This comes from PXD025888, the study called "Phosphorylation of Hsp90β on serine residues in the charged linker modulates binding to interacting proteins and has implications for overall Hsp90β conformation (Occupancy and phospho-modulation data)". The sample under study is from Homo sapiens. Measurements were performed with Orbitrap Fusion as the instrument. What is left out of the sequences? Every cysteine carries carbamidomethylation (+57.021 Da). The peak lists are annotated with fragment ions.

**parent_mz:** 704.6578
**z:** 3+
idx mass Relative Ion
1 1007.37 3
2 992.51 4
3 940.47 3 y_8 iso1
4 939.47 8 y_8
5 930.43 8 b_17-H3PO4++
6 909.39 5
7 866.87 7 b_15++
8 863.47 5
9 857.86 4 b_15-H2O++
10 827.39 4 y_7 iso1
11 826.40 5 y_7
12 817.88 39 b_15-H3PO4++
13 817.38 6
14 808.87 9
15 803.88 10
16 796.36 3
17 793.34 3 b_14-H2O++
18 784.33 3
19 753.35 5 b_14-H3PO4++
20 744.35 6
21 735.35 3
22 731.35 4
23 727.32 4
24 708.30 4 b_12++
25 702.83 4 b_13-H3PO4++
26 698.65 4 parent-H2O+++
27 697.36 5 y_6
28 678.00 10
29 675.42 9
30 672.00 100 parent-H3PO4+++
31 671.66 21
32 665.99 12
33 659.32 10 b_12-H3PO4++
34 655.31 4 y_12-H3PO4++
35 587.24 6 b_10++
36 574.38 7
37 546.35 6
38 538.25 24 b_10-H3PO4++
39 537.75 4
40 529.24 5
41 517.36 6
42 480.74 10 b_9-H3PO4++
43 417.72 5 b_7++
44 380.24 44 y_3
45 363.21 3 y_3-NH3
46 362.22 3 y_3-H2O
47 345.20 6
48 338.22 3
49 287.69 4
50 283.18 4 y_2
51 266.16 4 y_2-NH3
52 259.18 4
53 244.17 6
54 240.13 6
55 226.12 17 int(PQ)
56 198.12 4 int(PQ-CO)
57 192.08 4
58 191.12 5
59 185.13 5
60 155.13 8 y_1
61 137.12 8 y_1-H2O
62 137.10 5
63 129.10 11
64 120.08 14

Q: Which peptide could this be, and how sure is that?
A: R[Label:13C(6)15N(4)]SR[Label:13C(6)15N(4)]PTSEGS[Phospho]DIESTEPQK[Label:13C(6)15N(2)] - 0.90; or R[Label:13C(6)15N(4)]SR[Label:13C(6)15N(4)]PTS[Phospho]EGSDIESTEPQK[Label:13C(6)15N(2)] - 0.05
The site of the modification is ambiguous.

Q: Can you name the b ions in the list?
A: b7, b10, b12 and b15.

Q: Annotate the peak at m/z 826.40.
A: You are looking at y_7 at m/z 826.40, which corresponds to the last 7 residues (ESTEPQK), charge 1+.

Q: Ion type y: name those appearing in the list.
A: y1, y2, y3, y6, y7 and y8.